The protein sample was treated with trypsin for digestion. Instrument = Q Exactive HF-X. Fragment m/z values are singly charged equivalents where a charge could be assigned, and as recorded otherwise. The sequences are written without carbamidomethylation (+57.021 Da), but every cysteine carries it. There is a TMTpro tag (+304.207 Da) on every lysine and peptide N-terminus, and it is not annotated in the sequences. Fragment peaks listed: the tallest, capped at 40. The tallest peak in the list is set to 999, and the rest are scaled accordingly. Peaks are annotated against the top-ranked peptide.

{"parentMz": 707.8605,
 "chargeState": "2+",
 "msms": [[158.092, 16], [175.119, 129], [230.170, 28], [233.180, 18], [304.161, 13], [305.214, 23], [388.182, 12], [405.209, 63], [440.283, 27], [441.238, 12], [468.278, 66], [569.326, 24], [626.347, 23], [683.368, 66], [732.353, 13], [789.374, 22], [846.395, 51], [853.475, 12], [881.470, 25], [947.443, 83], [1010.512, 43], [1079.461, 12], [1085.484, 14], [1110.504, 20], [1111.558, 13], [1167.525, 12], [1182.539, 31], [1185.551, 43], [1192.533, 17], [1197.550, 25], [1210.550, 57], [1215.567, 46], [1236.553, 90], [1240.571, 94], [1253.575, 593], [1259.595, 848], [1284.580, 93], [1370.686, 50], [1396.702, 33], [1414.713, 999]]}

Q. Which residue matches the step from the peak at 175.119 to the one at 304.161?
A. Gap: 129.042 | Match: glutamate (E) | Residue mass: 129.043

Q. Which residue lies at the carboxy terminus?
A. R (arginine).

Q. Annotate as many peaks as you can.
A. 175.119 y1 +R, 304.161 y2 +E, 405.209 y3 +T, 732.353 y6 +PTE, 789.374 y7 +G, 846.395 y8 +G, 947.443 y9 +T, 468.278 b1 +Y, 569.326 b2 +T, 626.347 b3 +G, 683.368 b4 +G, 881.470 b6 +PT, 1010.512 b7 +E, 1111.558 b8 +T, 158.092 y1-17, 388.182 y3-17, 440.283 a1, 853.475 a6, 1414.713 prec, 305.214 intact tag

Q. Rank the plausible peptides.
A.
  YTGGPTETER: 99%

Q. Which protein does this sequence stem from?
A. Protein S100 (S100A11, A0A9F2PNF5), residues 5 to 14.

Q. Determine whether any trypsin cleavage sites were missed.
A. Missed sites: 0.

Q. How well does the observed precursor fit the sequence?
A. Against the calculated m/z of 707.8603, the error is +0.3 ppm.

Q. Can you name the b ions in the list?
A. b1, b2, b3, b4, b6, b7 and b8.